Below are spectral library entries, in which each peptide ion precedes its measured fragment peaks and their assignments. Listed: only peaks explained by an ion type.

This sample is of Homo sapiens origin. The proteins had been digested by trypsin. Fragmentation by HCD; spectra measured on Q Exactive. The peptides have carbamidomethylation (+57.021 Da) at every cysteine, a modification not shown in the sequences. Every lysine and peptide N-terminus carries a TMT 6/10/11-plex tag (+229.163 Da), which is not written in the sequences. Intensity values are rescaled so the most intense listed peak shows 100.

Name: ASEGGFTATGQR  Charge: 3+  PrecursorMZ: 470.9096
120.081 86 Imm-F
145.097 10 int(TA-CO)
155.081 2 int(TA-H2O)
158.092 10 y1-NH3
173.092 7 int(TA)
175.119 34 y1
186.087 4 int(GQ)
230.170 47 intact tag
231.112 5 int(FT-H2O)
249.123 3 int(FT)
269.124 3 int(TGQ-H2O)
273.212 8 a1
286.151 7 y2-NH3
287.135 3 int(TGQ)
301.207 22 b1
303.177 5 y2
343.172 6 y3-NH3
360.198 28 y3
360.244 3 a2
370.228 4 b2-H2O
388.238 18 b2
443.236 4 y4-H2O
444.218 5 y4-NH3
461.246 54 y4
489.286 8 a3
514.273 6 y5-H2O
515.258 3 y5-NH3
517.282 30 b3
532.283 46 y5
574.303 35 b4
603.330 20 a5
613.312 6 b5-H2O
615.321 7 y6-H2O
631.324 100 b5
633.330 33 y6
750.396 29 a6
778.393 18 b6
861.431 6 b7-H2O
Certainty: firm

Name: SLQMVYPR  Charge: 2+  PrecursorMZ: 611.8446
136.076 27 Imm-Y
158.092 4 y1-NH3
175.119 25 y1
230.171 100 intact tag
255.145 37 y2-NH3
272.172 22 y2
289.207 7 a1
317.203 24 b1
418.209 14 y3-NH3
430.286 10 b2
534.304 5 y4
558.345 43 b3
661.391 8 a4
689.387 58 b4
760.465 6 a5
788.456 37 b5
793.405 7 y6
906.486 17 y7
951.522 7 b6
Certainty: firm